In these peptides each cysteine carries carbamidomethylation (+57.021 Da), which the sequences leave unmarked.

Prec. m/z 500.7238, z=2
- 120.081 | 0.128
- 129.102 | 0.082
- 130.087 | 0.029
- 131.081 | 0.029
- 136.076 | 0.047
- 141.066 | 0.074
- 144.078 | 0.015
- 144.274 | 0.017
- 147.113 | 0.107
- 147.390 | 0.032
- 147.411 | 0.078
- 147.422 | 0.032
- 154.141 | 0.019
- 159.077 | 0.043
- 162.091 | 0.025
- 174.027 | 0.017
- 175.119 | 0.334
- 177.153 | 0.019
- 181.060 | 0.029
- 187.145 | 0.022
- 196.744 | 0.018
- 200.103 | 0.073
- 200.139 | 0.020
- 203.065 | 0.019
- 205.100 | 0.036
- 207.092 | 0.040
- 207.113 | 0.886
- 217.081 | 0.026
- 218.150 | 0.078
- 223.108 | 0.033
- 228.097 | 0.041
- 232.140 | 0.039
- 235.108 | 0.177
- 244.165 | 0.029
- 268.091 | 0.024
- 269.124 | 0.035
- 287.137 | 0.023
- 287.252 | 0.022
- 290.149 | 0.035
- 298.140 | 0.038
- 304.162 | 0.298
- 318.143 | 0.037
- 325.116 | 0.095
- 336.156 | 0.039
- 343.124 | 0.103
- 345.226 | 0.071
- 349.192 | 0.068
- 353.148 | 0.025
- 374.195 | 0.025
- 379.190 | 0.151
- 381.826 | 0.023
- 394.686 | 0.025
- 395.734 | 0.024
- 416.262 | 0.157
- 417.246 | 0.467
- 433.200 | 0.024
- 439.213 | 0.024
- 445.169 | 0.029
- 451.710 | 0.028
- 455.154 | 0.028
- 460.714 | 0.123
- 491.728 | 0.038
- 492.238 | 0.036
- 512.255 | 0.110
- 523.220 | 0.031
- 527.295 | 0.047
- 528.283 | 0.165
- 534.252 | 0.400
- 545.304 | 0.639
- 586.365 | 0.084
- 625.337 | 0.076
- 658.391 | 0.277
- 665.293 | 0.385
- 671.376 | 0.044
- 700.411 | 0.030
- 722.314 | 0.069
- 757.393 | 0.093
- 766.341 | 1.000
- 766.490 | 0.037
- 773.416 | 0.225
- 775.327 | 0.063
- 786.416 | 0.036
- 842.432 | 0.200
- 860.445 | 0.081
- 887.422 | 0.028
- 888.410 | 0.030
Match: SFTMTEER
Confidence: 99%
Modified residues: none | Matched intensity: 41% | Bond coverage: 5 of 7 | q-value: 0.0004 | Protein: glycerol kinase (LOC113505207, A0A7E5WTX5) | Observed mass: 999.433 Da
Peak labels: 766.341 y(6), 207.113 a(2), 534.252 y(4), 665.293 y(5), 175.119 y(1), 304.162 y(2), 235.108 b(2), 120.081 immonium F, 336.156 b(3), 318.143 b(3)-H2O, 287.137 y(2)-NH3

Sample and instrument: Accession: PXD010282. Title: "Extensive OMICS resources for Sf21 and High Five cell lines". Organisms in this study: Spodoptera frugiperda and Trichoplusia ni. Enzyme used for proteolysis: trypsin. Where isotope peaks gave a fragment's charge, it was converted to its singly charged m/z.